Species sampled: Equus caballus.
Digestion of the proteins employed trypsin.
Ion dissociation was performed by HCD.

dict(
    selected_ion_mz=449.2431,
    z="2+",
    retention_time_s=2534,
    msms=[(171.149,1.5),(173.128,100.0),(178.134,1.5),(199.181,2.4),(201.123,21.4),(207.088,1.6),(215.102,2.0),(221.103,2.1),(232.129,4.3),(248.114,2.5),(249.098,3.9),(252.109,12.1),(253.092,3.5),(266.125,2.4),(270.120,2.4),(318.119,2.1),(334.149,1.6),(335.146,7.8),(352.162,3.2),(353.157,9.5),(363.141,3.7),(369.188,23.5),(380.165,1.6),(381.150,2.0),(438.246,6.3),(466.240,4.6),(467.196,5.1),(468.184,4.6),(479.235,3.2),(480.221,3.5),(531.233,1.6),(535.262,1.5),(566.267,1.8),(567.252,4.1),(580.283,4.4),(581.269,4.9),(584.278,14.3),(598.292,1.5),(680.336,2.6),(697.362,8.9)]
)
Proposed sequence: SLISQHNV
Conf.: very strong
Modified residues: none | Molecular formula: C38H64N12O13 | Monoisotopic mass: 896.4716 Da | Share of listed intensity explained: 81% | Bond coverage: 4 of 7 | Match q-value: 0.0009 | Protein: Complement factor I (CFI, A0A9L0RE17) | Position in protein: 664-671 | Species: Equus caballus | Neutral mass: 896.472 Da
Assigned peaks: 173.128 a2, 369.188 y3, 201.123 b2, 584.278 y5, 252.109 HN internal, 353.157 SQH internal, 697.362 y6, 335.146 SQH-H2O internal, 467.196 SQHN internal, 466.240 ISQH internal, 232.129 y2, 567.252 y5-NH3, 480.221 y4-NH3, 352.162 y3-NH3, 479.235 y4-H2O, 680.336 y6-NH3, 266.125 QH internal, 215.102 y2-NH3, 566.267 y5-H2O, 380.165 QHN internal